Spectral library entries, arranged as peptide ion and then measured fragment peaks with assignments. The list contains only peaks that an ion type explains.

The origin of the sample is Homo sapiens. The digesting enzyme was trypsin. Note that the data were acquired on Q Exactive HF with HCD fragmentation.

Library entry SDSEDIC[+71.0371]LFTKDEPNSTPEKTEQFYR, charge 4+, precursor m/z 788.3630
1596.766 (0.13) "y13"
1292.599 (0.13) "b11-H2O"
1252.591 (0.21) "y20^2"
1197.592 (1.00) "y9"
1165.572 (0.16) "y19^2"
1109.028 (0.31) "y18^2"
1035.494 (0.32) "y17^2"
983.795 (0.51) "y24^3 M+1"
983.458 (0.25) "y24^3"
971.496 (0.22) "y7"
954.455 (0.14) "y23^3"
920.924 (0.15) "y15^2"
911.438 (0.32) "y22^3"
873.423 (0.39) "y21^3 M+1"
873.095 (0.14) "y21^3"
863.404 (0.13) "y14^2"
843.402 (0.33) "y6"
835.400 (0.34) "y20^3"
798.886 (0.44) "y13^2"
742.352 (0.13) "y5"
739.688 (0.14) "y18^3"
599.298 (0.42) "y9^2"
486.253 (0.13) "y7^2"
332.110 (0.29) "internal DSE"
Estimated confidence: probable, 85%

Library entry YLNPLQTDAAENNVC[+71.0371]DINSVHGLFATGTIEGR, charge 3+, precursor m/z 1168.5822
1960.976 (0.29) "y18"
1786.928 (0.19) "y17"
1671.901 (0.29) "y16"
1558.789 (0.64) "y15"
1557.266 (0.76) "y29^2"
1548.757 (0.24) "y29-NH3^2"
1508.735 (0.19) "y28^2"
1388.168 (0.95) "y26^2"
1337.631 (0.59) "y25^2"
1280.116 (0.60) "y24^2"
1258.656 (1.00) "y12"
1244.607 (0.65) "y23^2"
1209.575 (0.61) "y22^2 M+1"
1209.069 (0.33) "y22^2"
1200.582 (0.27) "y22-NH3^2"
1162.555 (0.25) "p-H2O^3"
1144.563 (0.29) "y21^2"
1121.600 (1.00) "y11"
1087.537 (0.29) "b10"
1038.508 (0.71) "y29^3"
980.985 (0.41) "y18^2"
951.491 (0.65) "y9"
836.443 (0.27) "y16^2"
804.421 (0.39) "y8"
733.382 (0.30) "y7"
632.334 (0.29) "y6"
629.832 (0.22) "y12^2"
555.279 (0.26) "internal PLQTD"
453.245 (0.21) "internal NPLQ"
391.197 (0.46) "b3"
339.205 (0.47) "internal PLQ"
325.188 (0.29) "internal LNP"
277.155 (0.39) "b2"
249.161 (0.57) "a2"
Estimated confidence: probable, 90%

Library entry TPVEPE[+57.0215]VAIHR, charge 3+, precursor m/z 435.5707
878.487 (0.33) "y7"
710.336 (0.20) "b6"
609.288 (0.14) "internal PVEPE[+57.0215]"
595.369 (0.47) "y5"
524.274 (0.23) "b5"
496.300 (1.00) "y4"
495.266 (0.13) "y8-H2O^2"
439.746 (0.45) "y7^2"
427.219 (0.22) "b4"
425.262 (0.44) "y3"
402.221 (0.13) "y10^3 M+1"
401.886 (0.09) "y10^3"
383.191 (0.10) "internal PE[+57.0215]V"
326.173 (0.19) "internal PVE"
312.179 (0.36) "y2"
295.150 (0.09) "y2-NH3"
248.653 (0.12) "y4^2"
199.108 (0.17) "b2"
175.119 (0.90) "y1"
171.113 (0.57) "a2"
110.072 (0.25) "imm(H)"
Estimated confidence: probable, 85%